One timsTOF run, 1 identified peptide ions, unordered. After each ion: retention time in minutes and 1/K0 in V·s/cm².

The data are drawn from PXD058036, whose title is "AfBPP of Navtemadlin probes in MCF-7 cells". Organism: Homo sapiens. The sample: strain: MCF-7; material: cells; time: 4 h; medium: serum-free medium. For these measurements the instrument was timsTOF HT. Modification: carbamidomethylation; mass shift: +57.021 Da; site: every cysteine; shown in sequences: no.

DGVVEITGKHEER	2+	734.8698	5.2	0.992